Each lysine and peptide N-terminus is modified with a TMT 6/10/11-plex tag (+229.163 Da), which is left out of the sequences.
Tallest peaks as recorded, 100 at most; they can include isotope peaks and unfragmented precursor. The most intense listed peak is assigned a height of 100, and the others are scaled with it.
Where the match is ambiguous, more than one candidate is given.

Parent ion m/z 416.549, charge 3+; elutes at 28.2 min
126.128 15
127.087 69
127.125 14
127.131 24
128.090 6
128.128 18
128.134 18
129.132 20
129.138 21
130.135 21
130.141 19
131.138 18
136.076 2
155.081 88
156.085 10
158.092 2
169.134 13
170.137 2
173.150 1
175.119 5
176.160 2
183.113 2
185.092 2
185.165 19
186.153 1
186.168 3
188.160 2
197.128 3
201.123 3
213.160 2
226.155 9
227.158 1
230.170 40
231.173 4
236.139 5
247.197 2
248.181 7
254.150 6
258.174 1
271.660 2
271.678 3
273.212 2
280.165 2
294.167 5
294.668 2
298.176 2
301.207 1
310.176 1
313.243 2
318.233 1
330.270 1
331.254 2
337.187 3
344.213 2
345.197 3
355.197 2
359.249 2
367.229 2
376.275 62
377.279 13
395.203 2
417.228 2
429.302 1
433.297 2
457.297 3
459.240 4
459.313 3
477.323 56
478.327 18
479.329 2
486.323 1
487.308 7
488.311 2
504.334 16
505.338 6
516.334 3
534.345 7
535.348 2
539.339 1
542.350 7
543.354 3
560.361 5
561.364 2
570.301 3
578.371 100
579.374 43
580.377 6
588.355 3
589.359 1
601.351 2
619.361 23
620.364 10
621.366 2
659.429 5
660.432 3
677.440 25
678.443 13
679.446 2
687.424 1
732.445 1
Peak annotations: 175.119 = y(1) +R | 395.203 = y(3) +YG | 345.197 = b(1) +D | 459.240 = b(2) +N | 158.092 = y(1)-NH3 | 136.076 = immonium Y | 230.170 = cleaved tag | 126.128 = reporter ion | 127.125 = reporter ion | 127.131 = reporter ion | 128.128 = reporter ion | 128.134 = reporter ion | 129.132 = reporter ion | 129.138 = reporter ion | 130.135 = reporter ion | 130.141 = reporter ion | 131.138 = reporter ion | 231.173 = cleaved tag iso1
Proposed peptides:
#1 DNLGSHYGR: very likely
Modified residues: only the fixed ones | Chemical formula: C50[13C]4H83N16[15N]O17 | Calculated mass: 1246.6257 Da | Share of listed intensity explained: 25% | Cleavages seen: 4 of 8 | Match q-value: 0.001 | From protein: Solute carrier family 12 member 9 (Dmel\CG10413, Q9VJ75) | Protein positions: 276-284 | Organism: Drosophila melanogaster | Order not shown by the fragments: L3-H6, Y7-G8

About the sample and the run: The sample under study is from Drosophila melanogaster. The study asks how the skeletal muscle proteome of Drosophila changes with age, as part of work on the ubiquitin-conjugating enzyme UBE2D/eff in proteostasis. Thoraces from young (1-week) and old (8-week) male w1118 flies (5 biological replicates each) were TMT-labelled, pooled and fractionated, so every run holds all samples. The sample: run type: fraction series; strain: w1118; material: thorax (skeletal muscle), male; mixed conditions: age 1 week and 8 weeks; fraction: 6. The digesting enzyme was trypsin. Instrument and fragmentation method: Orbitrap Fusion, HCD.